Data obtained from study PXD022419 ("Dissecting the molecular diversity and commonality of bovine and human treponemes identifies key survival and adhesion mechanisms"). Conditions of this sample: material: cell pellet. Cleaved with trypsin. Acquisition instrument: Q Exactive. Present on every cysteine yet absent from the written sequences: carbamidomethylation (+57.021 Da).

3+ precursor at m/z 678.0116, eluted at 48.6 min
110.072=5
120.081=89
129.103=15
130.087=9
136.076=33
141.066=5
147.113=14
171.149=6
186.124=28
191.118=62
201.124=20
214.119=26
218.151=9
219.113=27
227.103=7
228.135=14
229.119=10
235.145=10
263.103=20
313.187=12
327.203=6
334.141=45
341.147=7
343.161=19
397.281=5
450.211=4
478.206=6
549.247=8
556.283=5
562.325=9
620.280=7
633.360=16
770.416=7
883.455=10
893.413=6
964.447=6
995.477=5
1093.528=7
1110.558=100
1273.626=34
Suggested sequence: AFDLNVVYPENHAATTAAK 0.99
Modifications: none
Elemental formula: C91H138N24O29
Calculated mass: 2031.0062 Da
Intensity explained: 91%
Bond coverage: 9 of 18
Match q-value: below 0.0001
Protein match: 2-hydroxyacyl-CoA dehydratase subunit D (fldB, A0A0B7GS50)
Order not fixed by the main ion series: A1-F2, L4-V7, P9-N11, A14-A17
Peaks accounted for: 110.072 is imm(H) | 120.081 is imm(F) | 129.103 is y1-H2O | 130.087 is y1-NH3 | 136.076 is imm(Y) | 147.113 is y1 | 186.124 is NV-CO internal | 191.118 is a2 | 201.124 is y2-NH3 | 214.119 is NV internal | 218.151 is y2 | 219.113 is b2 | 227.103 is PE internal | 228.135 is LN internal | 229.119 is DL internal | 263.103 is FD internal | 313.187 is NVV internal | 327.203 is LNV internal | 334.141 is b3 | 341.147 is PEN internal | 343.161 is DLN internal | 478.206 is PENH internal | 549.247 is PENHA internal | 562.325 is y6 | 620.280 is PENHAA internal | 633.360 is y7 | 770.416 is y8 | 1093.528 is y11-NH3 | 1110.558 is y11 | 1273.626 is y12